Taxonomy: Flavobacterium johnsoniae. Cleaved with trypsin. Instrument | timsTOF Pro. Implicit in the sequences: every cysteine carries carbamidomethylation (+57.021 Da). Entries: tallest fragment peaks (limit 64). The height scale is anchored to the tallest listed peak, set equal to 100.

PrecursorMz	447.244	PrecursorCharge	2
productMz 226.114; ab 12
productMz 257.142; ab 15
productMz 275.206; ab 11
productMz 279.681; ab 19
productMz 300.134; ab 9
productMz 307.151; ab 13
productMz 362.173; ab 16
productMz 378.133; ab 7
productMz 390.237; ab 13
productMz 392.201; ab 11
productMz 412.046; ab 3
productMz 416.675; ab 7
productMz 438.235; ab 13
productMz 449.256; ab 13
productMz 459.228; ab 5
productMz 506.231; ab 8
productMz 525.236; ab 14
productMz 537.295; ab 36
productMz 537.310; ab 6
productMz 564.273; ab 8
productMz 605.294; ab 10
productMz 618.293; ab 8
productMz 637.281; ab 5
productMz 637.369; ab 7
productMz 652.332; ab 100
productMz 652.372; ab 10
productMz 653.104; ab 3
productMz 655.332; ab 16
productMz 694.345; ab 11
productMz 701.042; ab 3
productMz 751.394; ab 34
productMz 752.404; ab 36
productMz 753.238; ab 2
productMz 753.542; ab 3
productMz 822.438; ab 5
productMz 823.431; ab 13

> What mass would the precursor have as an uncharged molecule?
892.473 Da, the result of (m/z minus 1.00728) times 2.

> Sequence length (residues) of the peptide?
A total of 8 residues.

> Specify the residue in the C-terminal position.
K, lysine.

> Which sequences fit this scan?
AAVDFDKK [fairly confident, 90%]

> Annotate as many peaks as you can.
y(2) = 275.21 | y(3) = 390.24 | y(4) = 537.31 | y(5) = 652.33 | y(6) = 751.39 | y(7) = 822.44 | precursor-H2O^2 = 438.24 | VDF internal = 362.17 | DFD internal = 378.13

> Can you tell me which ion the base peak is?
m/z 652.332 corresponds to y(5), i.e. the last 5 residues (DFDKK), charge 1+.

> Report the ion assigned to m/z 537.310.
m/z 537.310 represents y(4), namely the last 4 residues (FDKK), charge 1+.

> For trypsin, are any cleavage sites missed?
After K7; 1 in total.